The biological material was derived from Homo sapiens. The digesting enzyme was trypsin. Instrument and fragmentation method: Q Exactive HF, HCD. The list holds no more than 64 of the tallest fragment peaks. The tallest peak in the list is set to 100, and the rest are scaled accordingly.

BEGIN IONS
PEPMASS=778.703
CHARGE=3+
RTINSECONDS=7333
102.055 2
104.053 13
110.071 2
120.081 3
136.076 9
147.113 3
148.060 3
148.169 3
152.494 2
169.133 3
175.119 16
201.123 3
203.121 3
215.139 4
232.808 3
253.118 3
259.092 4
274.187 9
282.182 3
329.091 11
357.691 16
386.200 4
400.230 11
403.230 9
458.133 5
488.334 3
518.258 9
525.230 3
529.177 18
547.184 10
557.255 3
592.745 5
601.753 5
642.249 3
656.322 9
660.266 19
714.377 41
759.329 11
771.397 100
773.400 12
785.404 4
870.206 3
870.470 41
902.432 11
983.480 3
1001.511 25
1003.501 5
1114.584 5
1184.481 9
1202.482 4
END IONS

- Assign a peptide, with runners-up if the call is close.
  #1 EGC(cam)EAIVDTGTSLMVGPVDEVR | near certain, 99%

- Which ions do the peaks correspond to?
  {"y7": 771.397, "y8": 870.470, "y6": 714.377, "y9": 1001.511, "b6": 660.266, "b5-H2O": 529.177, "y6^2+": 357.691, "y1": 175.119, "M immonium": 104.053, "b3-H2O": 329.091, "b7": 759.329, "b5": 547.184, "y3": 403.230, "y2": 274.187, "y4": 518.258, "y10": 1114.584, "b4-H2O": 458.133, "y7^2+": 386.200, "b6-H2O": 642.249, "internal SL": 201.123, "a1": 102.055}

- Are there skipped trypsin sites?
  Missed sites: 0.